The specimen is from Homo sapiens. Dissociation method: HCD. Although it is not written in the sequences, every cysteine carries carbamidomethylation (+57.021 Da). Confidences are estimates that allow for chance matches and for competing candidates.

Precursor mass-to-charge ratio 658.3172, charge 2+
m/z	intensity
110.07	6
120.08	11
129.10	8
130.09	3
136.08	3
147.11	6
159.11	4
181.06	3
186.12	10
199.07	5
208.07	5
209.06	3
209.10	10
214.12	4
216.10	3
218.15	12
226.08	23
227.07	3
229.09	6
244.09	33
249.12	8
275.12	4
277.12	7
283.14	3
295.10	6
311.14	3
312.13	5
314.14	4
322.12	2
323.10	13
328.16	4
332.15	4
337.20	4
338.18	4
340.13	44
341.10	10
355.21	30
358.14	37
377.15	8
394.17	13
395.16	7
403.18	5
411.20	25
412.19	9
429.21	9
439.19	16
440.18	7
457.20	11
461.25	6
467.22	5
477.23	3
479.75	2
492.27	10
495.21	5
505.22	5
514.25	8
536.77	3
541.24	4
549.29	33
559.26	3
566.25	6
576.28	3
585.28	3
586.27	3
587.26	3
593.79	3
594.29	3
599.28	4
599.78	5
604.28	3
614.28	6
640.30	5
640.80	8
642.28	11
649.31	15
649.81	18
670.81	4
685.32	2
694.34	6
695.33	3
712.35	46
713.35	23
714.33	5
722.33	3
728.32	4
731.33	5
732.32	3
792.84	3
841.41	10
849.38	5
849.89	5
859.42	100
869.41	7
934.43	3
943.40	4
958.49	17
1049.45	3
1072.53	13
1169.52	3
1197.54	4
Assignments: 147.11 y1 +K, 218.15 y2 +A, 355.21 y3 +H, 492.27 y4 +H, 549.29 y5 +G, 712.35 y6 +Y, 859.42 y7 +F, 958.49 y8 +V, 479.75 y8++, 1072.53 y9 +N, 536.77 y9++, 593.79 y10++ +N, 244.09 b2 +EN, 358.14 b3 +N, 457.20 b4 +V, 1169.52 b10, 129.10 y1-H2O, 130.09 y1-NH3, 337.20 y3-H2O, 338.18 y3-NH3, 695.33 y6-NH3, 585.28 y10-NH3++, 226.08 b2-H2O, 227.07 b2-NH3, 340.13 b3-H2O, 439.19 b4-H2O, 440.18 b4-NH3, 586.27 b5-H2O, 216.10 a2, 429.21 a4, 649.31 precursor-H2O++, 186.12 internal-NV-CO, 209.10 internal-HA, 214.12 internal-NV, 229.09 internal-NN, 275.12 internal-HH, 328.16 internal-NNV, 332.15 internal-GHH, 403.18 internal-GHHA, 495.21 internal-YGHH, 505.22 internal-FYGH, 110.07 imm H, 120.08 imm F, 136.08 imm Y, 594.29 y10++ M+1, 649.81 precursor-H2O++ M+1
First choice: ENNVFYGHHAK (almost certain)
Mods: none
Molecular formula: C59H82N18O17
Calculated mass: 1314.6105 Da
Bond coverage: 10 of 10
Precursor neutral mass: 1314.620 Da
Order not shown by the fragments: none